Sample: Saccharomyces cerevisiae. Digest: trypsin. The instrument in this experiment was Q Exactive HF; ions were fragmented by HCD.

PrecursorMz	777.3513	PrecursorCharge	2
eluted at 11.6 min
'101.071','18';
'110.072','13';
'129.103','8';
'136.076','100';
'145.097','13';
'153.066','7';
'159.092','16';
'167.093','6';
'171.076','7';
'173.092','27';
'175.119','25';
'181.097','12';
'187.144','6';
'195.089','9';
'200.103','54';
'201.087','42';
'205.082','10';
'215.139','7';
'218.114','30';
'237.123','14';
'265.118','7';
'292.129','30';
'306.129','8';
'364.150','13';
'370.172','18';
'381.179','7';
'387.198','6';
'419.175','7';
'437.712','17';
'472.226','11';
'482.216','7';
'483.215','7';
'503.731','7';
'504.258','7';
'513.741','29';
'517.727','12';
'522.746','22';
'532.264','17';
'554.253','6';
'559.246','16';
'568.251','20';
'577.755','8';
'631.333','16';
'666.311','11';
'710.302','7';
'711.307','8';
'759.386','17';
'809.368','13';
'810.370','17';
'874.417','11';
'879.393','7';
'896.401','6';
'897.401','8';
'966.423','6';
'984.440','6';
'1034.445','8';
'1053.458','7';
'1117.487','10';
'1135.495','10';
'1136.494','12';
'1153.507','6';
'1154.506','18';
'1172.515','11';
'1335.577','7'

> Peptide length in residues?
A total of 14 residues.

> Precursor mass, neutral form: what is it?
With 1.00728 as the proton mass, (m/z − 1.00728) × 2 = 1552.688 Da.

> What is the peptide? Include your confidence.
* GHSHIVQDC(cam)TLTAD - 99%

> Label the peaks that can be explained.
101.071  imm(Q)
110.072  imm(H)
167.093  a2
195.089  b2
205.082  y2
306.129  y3
419.175  b4
437.712  b8^2
517.727  b9^2
532.264  b5
559.246  b10-H2O^2
568.251  b10^2
631.333  b6
666.311  b12-H2O^2
759.386  b7
874.417  b8
1034.445  b9
1117.487  b10-H2O
1135.495  b10
1136.494  b10 M+1